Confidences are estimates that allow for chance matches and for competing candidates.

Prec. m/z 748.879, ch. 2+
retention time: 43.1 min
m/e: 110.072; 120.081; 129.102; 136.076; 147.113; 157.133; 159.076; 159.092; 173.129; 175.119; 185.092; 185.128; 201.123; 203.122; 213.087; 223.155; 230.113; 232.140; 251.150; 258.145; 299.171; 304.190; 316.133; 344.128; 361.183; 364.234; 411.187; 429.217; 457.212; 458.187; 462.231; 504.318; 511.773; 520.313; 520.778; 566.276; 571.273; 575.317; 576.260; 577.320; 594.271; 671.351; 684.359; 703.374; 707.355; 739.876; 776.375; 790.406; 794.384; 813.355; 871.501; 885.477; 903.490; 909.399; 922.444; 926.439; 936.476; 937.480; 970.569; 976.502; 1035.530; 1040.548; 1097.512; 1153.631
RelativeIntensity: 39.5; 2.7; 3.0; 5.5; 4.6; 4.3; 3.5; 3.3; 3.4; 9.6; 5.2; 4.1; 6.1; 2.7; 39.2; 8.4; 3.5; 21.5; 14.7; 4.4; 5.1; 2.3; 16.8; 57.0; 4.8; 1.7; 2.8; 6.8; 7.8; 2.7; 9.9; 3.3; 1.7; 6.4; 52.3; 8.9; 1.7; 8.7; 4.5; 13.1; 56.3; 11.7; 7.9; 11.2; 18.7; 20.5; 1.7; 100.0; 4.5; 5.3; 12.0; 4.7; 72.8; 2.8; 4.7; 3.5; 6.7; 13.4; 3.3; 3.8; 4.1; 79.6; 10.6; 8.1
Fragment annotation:
175.119  y1 +R
232.140  y2 +G
361.183  y3 +E
462.231  y4 +T
575.317  y5 +L
703.374  y6 +Q
790.406  y7 +S
903.490  y8 +I
1040.548  y9 +H
520.778  y9 2+
1153.631  y10 +I
577.320  y10 2+
671.351  y12 2+ +GM
213.087  b2 +[+26.0157]-EG
344.128  b3 +M
457.212  b4 +I
594.271  b5 +H
707.355  b6 +I
794.384  b7 +S
922.444  b8 +Q
1035.530  b9 +L
885.477  y8-H2O
511.773  y9-H2O 2+
576.260  b5-H2O
776.375  b7-H2O
185.092  a2
316.133  a3
429.217  a4
566.276  a5
739.876  prec-H2O 2+
173.129  internal IS-CO
201.123  internal IS
223.155  internal IH-CO
251.150  internal IH
364.234  internal IHI
110.072  imm H
Hits:
1) [+26.0157]-EGMIHISQLTEGR (highly likely, 90%)
Mods: an acetaldehyde adduct on the N-terminus
Explained intensity: 85%
Bond coverage: 12 of 12
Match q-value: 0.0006
From protein: Polyribonucleotide nucleotidyltransferase (pnp, P72659)
Organism: Synechocystis sp.
Measured neutral mass: 1495.743 Da
Stretches of unproven order: none

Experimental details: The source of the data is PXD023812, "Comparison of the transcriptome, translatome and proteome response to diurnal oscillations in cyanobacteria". Biological source: Synechocystis sp. PCC 6803 substr. GT-I. Digestion enzyme: trypsin. Fragment spectra were generated by HCD and measured on Q Exactive HF.